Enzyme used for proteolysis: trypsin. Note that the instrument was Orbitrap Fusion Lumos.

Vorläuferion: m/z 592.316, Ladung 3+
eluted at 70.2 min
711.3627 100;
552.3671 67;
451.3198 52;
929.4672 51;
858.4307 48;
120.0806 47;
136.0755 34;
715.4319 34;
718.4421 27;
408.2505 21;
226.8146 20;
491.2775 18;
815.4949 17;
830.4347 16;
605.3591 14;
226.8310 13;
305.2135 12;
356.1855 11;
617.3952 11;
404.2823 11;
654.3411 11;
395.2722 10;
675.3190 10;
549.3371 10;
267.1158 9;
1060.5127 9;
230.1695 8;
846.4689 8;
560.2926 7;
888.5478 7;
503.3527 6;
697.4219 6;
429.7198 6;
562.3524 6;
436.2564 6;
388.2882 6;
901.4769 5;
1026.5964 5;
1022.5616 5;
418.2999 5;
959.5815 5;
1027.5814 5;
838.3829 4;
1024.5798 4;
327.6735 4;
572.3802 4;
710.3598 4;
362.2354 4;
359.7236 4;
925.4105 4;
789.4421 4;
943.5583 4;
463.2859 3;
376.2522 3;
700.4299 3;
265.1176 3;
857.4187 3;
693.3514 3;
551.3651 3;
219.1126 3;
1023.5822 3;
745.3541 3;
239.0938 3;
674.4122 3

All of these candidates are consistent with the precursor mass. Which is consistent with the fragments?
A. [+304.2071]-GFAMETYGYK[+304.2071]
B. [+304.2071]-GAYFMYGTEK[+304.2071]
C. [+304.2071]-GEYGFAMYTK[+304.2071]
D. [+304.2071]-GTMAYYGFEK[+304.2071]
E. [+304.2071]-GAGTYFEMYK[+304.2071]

C

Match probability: 99%
Peak identities: 120.08: imm F | 136.08: imm Y | 219.11: int(FA) | 265.12: int(YT) | 305.21: tag ion | 362.24: b(1) | 451.32: y(1) | 463.29: a(2) | 491.28: b(2) | 552.37: y(2) | 654.34: b(3) | 693.35: b(4)-H2O | 697.42: y(3)-H2O | 711.36: b(4) | 715.43: y(3) | 830.43: a(5) | 846.47: y(4) | 858.43: b(5) | 901.48: a(6) | 929.47: b(6) | 1060.51: b(7)